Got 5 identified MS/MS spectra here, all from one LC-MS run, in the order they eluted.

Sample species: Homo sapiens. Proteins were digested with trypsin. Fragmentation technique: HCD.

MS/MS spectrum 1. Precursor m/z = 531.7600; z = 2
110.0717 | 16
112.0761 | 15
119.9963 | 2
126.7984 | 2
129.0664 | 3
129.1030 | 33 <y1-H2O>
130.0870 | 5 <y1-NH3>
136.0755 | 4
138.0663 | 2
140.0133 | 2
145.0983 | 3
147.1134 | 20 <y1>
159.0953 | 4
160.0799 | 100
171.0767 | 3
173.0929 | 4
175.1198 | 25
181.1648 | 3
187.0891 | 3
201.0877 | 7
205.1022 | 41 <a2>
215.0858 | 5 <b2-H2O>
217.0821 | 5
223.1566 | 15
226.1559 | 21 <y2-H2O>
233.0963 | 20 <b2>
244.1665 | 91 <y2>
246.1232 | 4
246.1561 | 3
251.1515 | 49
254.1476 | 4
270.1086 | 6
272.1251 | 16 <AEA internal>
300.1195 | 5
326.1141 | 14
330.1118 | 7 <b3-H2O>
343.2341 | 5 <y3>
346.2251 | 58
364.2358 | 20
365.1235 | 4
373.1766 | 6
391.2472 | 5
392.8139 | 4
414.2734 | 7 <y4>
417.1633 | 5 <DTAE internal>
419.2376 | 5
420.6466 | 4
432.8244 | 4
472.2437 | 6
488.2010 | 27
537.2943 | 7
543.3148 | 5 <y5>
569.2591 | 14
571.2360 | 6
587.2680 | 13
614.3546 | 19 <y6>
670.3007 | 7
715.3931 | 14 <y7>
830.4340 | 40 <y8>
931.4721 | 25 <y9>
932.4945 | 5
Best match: MTDTAEAVPK 99%
Calculated monoisotopic mass: 1061.5063 Da
Share of listed intensity explained: 43%

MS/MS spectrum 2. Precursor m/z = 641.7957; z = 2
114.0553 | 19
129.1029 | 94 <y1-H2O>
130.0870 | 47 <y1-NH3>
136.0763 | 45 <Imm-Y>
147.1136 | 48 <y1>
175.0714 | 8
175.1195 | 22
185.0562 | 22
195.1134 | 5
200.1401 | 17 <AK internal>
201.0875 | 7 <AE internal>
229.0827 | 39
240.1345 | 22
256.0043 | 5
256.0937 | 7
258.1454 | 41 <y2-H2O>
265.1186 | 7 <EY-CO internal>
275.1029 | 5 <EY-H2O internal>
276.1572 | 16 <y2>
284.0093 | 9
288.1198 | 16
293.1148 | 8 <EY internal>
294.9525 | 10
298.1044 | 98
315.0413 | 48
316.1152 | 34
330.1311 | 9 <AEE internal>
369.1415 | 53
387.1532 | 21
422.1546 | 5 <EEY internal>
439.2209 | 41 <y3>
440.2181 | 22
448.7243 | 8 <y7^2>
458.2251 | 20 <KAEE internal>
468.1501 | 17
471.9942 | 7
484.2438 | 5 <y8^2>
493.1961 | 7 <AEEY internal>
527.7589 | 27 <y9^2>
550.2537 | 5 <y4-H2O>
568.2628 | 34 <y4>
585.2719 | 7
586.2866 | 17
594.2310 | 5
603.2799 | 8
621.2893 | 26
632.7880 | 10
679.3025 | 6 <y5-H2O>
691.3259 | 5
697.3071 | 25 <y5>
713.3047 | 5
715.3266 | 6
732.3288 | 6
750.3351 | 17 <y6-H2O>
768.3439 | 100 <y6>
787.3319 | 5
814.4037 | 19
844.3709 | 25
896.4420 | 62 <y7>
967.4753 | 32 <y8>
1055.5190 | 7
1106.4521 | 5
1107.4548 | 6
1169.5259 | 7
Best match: [+43.0058]-ANSAKAEEYEK 90%
Calculated monoisotopic mass: 1281.5837 Da
Share of listed intensity explained: 53%

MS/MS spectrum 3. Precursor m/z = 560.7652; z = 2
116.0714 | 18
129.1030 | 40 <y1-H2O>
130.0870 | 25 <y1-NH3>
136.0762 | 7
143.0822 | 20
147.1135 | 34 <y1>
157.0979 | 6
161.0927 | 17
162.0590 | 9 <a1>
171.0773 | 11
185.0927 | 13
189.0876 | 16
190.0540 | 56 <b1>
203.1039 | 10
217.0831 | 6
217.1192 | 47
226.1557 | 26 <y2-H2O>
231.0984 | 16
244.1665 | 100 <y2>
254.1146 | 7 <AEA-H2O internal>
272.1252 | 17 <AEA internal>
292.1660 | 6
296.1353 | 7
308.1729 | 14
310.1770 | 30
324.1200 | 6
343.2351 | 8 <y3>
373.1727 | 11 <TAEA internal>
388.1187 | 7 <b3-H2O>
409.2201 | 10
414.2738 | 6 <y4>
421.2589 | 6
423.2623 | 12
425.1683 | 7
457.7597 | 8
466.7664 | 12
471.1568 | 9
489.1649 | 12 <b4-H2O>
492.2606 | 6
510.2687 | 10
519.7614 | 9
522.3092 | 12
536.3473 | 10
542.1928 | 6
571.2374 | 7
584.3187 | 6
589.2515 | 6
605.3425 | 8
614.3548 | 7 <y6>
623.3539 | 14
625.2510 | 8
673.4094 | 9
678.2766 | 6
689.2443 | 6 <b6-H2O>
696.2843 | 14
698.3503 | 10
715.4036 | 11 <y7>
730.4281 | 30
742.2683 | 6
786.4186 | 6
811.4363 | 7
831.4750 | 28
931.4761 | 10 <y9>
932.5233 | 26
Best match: [+42.0106]-M[+15.9949]TDTAEAVPK 99%
Calculated monoisotopic mass: 1119.5118 Da
Share of listed intensity explained: 41%

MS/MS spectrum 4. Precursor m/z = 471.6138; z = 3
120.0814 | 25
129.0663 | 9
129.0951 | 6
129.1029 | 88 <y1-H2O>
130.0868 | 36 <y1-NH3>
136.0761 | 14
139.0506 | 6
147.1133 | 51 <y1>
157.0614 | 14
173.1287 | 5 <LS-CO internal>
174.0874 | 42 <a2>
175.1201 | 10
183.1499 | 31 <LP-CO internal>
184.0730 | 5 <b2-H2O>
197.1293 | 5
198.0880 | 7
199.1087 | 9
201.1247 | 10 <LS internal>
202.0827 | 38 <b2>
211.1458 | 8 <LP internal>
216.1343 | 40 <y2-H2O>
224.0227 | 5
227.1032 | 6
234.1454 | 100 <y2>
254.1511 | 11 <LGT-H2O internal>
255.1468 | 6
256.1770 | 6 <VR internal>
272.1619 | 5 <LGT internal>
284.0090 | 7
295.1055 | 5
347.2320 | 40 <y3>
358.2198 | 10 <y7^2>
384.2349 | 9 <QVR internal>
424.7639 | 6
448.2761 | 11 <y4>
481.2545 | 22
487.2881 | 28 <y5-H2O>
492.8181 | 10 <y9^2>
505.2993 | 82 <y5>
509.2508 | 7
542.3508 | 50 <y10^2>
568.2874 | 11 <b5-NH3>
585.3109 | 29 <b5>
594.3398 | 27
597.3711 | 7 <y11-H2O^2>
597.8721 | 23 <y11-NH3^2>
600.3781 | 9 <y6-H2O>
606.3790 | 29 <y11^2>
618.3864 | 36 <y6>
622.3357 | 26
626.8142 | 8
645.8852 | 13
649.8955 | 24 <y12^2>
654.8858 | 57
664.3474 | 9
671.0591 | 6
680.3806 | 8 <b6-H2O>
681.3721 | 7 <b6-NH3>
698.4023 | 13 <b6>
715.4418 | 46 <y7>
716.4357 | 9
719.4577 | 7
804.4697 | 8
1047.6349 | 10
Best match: NSQVRLPLGTLSK 99%
Calculated monoisotopic mass: 1411.8147 Da
Share of listed intensity explained: 73%

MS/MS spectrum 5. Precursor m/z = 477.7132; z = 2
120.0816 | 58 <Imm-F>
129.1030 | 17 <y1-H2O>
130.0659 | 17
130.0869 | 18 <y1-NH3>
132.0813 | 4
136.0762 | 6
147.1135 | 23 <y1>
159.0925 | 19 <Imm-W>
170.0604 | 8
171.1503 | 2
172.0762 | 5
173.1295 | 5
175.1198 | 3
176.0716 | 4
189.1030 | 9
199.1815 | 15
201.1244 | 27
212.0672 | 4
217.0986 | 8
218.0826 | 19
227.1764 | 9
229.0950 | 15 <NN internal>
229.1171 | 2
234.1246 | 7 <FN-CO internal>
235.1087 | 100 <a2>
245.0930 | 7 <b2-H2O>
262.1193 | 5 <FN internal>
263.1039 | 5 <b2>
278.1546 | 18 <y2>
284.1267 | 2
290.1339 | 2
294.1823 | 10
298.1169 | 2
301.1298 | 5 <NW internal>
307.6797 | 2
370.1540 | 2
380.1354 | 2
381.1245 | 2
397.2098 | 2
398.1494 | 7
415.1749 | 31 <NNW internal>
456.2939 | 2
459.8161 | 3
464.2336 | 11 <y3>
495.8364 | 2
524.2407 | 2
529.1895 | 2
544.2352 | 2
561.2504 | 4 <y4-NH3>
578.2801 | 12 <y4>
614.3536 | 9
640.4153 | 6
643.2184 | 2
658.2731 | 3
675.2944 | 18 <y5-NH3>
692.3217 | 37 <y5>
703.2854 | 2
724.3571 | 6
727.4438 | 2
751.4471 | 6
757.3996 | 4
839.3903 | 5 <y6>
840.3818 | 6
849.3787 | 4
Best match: N[+0.9840]FNNWMK 98%
Calculated monoisotopic mass: 953.4065 Da
Share of listed intensity explained: 63%